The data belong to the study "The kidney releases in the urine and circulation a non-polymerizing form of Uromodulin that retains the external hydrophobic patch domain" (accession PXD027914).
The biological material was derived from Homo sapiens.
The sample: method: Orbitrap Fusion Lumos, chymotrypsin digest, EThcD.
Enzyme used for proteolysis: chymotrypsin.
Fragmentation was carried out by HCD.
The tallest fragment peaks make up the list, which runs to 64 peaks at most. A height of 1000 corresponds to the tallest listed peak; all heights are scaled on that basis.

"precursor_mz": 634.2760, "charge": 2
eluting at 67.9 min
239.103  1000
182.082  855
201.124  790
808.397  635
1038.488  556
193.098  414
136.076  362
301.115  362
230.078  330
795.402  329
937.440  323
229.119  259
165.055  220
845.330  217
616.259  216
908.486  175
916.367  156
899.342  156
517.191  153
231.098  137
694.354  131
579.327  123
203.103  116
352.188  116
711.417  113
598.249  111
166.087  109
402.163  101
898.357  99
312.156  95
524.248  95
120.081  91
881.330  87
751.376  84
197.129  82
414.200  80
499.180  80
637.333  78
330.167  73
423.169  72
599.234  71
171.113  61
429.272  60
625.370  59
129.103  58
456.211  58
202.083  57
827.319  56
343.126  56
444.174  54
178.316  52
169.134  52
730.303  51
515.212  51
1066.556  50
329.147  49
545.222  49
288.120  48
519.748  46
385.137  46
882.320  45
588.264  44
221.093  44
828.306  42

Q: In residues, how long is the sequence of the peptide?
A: Length: 12 residues.

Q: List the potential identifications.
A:
- NDATDVNDALGY (confidence 99%)

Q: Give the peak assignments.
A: 136.076: imm(Y), 171.113: LG internal, 182.082: y1, 202.083: a2, 221.093: y2-18, 230.078: b2, 239.103: y2, 288.120: DAT internal, 301.115: b3, 329.147: DVN internal, 352.188: y3, 385.137: b4-17, 402.163: b4, 414.200: NDAL internal, 444.174: DVND internal, 499.180: b5-18, 517.191: b5, 588.264: a6, 598.249: b6-18, 599.234: b6-17, 616.259: b6, 730.303: b7, 827.319: b8-18, 828.306: b8-17, 845.330: b8, 898.357: b9-18, 899.342: b9-17, 916.367: b9

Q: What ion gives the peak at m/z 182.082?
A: m/z: 182.082 | Ion: y1 | Description: the last residue (Y), charge 1+